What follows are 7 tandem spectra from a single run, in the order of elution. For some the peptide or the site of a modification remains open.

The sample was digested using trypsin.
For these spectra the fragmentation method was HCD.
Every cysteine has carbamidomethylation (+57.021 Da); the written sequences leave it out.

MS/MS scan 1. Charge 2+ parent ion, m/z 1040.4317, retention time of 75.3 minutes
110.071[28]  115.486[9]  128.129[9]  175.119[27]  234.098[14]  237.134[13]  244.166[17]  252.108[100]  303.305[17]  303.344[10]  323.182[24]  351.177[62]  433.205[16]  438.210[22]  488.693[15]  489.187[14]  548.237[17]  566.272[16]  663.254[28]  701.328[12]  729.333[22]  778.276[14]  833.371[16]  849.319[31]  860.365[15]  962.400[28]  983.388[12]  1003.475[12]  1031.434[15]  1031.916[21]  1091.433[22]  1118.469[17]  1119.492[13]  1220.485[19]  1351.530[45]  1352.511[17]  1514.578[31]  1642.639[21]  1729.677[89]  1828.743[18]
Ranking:
* GGHVSQYMEELADDDEER	confident
Chemical formula: C84H126N24O36S | Mass error: +0.1 ppm | Share of listed intensity explained: 82% | Backbone bonds with an ion: 14 of 17 | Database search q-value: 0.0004 | Specificity: one end was not made by the enzyme
Labelled peaks: 175.119 [y1] | 433.205 [y3] | 548.237 [y4] | 663.254 [y5] | 778.276 [y6] | 849.319 [y7] | 962.400 [y8] | 1091.433 [y9] | 1220.485 [y10] | 1351.530 [y11] | 1514.578 [y12] | 1642.639 [y13] | 1729.677 [y14] | 1828.743 [y15] | 252.108 [b3] | 351.177 [b4] | 438.210 [b5] | 566.272 [b6] | 729.333 [b7] | 860.365 [b8] | 1118.469 [b10] | 234.098 [b3-H2O] | 323.182 [a4] | 1031.434 [parent-H2O^2] | 1031.916 [parent-NH3^2] | 237.134 [int. HV] | 110.071 [imm H]

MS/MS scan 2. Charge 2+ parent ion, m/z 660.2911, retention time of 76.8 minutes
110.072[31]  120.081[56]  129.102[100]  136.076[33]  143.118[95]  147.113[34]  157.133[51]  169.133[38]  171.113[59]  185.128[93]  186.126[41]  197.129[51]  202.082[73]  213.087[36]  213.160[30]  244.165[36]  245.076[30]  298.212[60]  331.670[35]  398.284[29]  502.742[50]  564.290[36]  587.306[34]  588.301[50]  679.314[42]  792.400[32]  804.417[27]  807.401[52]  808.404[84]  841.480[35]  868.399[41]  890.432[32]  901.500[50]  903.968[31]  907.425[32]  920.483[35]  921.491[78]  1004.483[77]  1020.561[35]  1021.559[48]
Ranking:
* EDAPDLDW[+3.9949]GAAR	probable
Chemical formula: C55H82N16O22 | Mass error: -8.6 ppm | Share of listed intensity explained: 16% | Backbone bonds with an ion: 6 of 11 | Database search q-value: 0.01
Labelled peaks: 564.290 [y5] | 679.314 [y6] | 792.400 [y7] | 907.425 [y8] | 1004.483 [y9] | 502.742 [y9^2] | 245.076 [b2]

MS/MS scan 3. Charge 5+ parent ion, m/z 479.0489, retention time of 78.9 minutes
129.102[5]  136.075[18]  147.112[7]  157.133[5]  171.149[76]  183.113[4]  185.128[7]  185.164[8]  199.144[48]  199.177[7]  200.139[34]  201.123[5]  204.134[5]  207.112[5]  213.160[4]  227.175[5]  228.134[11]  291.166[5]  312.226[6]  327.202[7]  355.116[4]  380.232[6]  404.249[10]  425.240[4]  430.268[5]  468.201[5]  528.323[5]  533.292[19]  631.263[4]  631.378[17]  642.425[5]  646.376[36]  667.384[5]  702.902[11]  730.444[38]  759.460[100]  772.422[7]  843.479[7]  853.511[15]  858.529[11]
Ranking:
* CHGLYAGDIALRPEILAEHQK	probable
Chemical formula: C105H167N31O31S | Mass error: -3.5 ppm | Share of listed intensity explained: 10% | Backbone bonds with an ion: 6 of 20 | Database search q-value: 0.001 | Specificity: one end was not made by the enzyme
Labelled peaks: 147.112 [y1] | 667.384 [y11^2] | 702.902 [y12^2] | 355.116 [b3] | 468.201 [b4] | 631.263 [b5] | 129.102 [y1-H2O] | 136.075 [imm Y]

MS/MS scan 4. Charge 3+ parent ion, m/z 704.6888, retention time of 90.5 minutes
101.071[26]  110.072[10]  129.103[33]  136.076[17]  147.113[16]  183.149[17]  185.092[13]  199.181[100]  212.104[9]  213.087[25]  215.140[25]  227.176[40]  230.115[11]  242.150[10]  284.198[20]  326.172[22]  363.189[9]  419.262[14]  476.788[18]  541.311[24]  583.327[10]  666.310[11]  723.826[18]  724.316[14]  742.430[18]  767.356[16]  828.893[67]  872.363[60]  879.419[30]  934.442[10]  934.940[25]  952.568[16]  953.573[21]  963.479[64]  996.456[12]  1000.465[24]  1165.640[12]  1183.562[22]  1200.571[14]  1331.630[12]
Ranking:
* LLQTPIDMSLKPN[-17.0265]DAESEK	likely
Labelled peaks: 147.113 [y1] | 363.189 [y3] | 872.363 [y8] | 1000.465 [y9] | 1200.571 [y11] | 1331.630 [y12] | 666.310 [y12^2] | 723.826 [y13^2] | 828.893 [y15^2] | 879.419 [y16^2] | 227.176 [b2] | 129.103 [y1-H2O] | 1183.562 [y11-NH3] | 934.442 [y17-H2O^2] | 934.940 [y17-NH3^2] | 199.181 [a2] | 212.104 [int. QT-H2O] | 230.115 [int. QT] | 242.150 [int. LQ] | 326.172 [int. PID] | 101.071 [imm Q]

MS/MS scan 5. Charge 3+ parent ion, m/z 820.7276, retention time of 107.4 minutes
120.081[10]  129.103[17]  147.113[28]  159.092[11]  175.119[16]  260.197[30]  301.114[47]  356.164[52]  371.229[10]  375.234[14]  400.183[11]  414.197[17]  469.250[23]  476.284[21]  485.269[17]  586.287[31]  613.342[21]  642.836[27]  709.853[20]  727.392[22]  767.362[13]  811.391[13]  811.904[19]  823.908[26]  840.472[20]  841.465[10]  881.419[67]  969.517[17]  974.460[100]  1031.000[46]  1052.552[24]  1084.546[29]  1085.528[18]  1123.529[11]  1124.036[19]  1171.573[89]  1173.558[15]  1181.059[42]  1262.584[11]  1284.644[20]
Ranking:
* VN[+0.9840]GQLWDLDRPFEGEANEEIK	probable
Chemical formula: C108H162N28O38 | Mass error: +0.2 ppm | Share of listed intensity explained: 51% | Backbone bonds with an ion: 11 of 20
Labelled peaks: 147.113 [y1] | 260.197 [y2] | 1262.584 [y11] | 709.853 [y12^2] | 767.362 [y13^2] | 823.908 [y14^2] | 881.419 [y15^2] | 974.460 [y16^2] | 1031.000 [y17^2] | 1123.529 [y19^2] | 1181.059 [y20^2] | 400.183 [b4] | 129.103 [y1-H2O] | 371.229 [y3-H2O] | 301.114 [int. N[+0.9840]GQ] | 414.197 [int. N[+0.9840]GQL] | 120.081 [imm F] | 159.092 [imm W] | 1124.036 [y19^2 isotope]

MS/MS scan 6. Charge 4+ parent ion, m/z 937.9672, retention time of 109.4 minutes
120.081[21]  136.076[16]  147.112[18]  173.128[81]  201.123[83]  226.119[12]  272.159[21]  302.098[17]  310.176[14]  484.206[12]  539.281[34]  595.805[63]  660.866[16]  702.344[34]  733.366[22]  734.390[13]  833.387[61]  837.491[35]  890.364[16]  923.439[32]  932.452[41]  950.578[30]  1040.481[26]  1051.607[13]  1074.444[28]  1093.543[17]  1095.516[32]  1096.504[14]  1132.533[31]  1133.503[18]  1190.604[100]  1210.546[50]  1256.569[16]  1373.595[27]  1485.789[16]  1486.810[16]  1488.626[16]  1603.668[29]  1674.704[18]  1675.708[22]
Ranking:
* AQRPGTLIITEGTFPSPQSGGYDNAPGIW[+3.9949]SEEQIK	possible
Labelled peaks: 147.112 [y1] | 733.366 [y6] | 923.439 [y7] | 1093.543 [y9] | 1190.604 [y10] | 595.805 [y10^2] | 1040.481 [y19^2] | 1132.533 [y21^2] | 1256.569 [y23^2] | 837.491 [b8] | 950.578 [b9] | 1051.607 [b10] | 1485.789 [b14] | 660.866 [b13-H2O^2] | 734.390 [b14-H2O^2] | 226.119 [int. PQ] | 272.159 [int. GTL] | 120.081 [imm F] | 136.076 [imm Y]

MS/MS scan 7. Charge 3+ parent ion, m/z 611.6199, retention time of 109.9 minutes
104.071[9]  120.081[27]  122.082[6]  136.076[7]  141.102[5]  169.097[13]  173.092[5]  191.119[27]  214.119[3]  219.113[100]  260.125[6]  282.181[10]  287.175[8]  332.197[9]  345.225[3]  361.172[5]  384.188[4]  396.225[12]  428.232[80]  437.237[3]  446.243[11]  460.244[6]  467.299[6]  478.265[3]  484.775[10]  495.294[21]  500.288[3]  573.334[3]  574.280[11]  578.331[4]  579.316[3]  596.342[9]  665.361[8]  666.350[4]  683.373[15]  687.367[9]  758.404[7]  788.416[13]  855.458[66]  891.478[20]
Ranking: unknown